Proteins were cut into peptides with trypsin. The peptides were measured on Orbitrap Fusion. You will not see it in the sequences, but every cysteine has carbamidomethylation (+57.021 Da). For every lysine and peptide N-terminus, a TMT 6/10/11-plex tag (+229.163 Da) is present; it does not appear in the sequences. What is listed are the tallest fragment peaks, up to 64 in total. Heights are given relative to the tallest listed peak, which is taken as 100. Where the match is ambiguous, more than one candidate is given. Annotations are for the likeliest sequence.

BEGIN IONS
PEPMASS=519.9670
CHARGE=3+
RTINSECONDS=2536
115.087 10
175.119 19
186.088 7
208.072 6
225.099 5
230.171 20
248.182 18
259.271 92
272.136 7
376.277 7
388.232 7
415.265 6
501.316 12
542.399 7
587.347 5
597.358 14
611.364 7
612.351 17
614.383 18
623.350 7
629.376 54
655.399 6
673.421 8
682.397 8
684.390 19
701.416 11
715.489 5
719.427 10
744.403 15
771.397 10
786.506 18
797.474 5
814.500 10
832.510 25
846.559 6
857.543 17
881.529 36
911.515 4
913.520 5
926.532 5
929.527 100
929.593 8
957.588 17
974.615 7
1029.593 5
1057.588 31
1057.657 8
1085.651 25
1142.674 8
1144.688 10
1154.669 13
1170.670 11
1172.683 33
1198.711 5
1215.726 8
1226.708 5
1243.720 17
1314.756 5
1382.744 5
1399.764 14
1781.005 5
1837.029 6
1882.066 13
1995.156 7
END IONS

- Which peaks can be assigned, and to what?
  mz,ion
929.527,b6
629.376,y5
1057.588,b7
230.171,tag ion
684.390,b4-NH3
175.119,y1
786.506,a5
614.383,b3
612.351,y5-NH3
744.403,y6
597.358,b3-NH3
501.316,y4
1170.670,b8
701.416,b4
814.500,b5
1142.674,a8
673.421,a4
272.136,y2-NH3
388.232,y3
1029.593,a7
797.474,b5-NH3
911.515,b6-H2O

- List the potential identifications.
  LRDSLN(+0.98)QLVNR
Conf.: almost certain

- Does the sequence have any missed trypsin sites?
  Missed sites: 1, after R2.

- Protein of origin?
  Surfactin synthase subunit 2 (srfAB, Q04747), residues 2136 to 2146.